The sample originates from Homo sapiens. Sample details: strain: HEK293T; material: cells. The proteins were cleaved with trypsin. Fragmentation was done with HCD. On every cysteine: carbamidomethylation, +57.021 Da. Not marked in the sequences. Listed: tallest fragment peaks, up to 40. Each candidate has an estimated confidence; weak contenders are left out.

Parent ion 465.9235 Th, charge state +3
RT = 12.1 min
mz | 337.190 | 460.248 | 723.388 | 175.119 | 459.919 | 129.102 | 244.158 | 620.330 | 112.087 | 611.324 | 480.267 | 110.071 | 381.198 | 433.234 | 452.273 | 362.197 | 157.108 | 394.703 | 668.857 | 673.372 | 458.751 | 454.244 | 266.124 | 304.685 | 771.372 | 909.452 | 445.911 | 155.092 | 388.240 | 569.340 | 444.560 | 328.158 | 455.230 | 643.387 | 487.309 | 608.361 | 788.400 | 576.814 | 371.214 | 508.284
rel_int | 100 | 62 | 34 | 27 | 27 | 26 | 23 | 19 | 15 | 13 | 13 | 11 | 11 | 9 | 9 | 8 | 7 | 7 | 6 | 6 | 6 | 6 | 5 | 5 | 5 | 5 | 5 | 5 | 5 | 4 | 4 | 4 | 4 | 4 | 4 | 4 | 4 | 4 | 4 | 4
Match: RSHVKN[Deamidated]GEVGRR
Match confidence: very high
Calculated monoisotopic mass: 1394.7491 Da; Precursor mass error: -0.3 ppm; Bond coverage: 9 of 11; Protein: Serine/arginine repetitive matrix protein 1 (SRRM1, Q8IYB3); Location: 509-520; Protein's organism: Homo sapiens
Assignments: 110.071 -> immonium H, 112.087 -> immonium R-NH3, 157.108 -> y1-H2O, 175.119 -> y1, 244.158 -> y4^2, 304.685 -> b5^2, 337.190 -> y6^2, 362.197 -> b6^2, 371.214 -> y3-NH3, 381.198 -> b3, 388.240 -> y3, 394.703 -> y7^2, 452.273 -> a4, 455.230 -> b8^2, 458.751 -> y8^2, 459.919 -> parent-H2O^3, 460.248 -> parent-NH3^3, 480.267 -> b4, 487.309 -> y4, 508.284 -> y9^2, 576.814 -> y10^2, 608.361 -> b5, 611.324 -> b11^2, 620.330 -> y11^2, 673.372 -> y6, 723.388 -> b6, 771.372 -> y7-NH3, 788.400 -> y7, 909.452 -> b8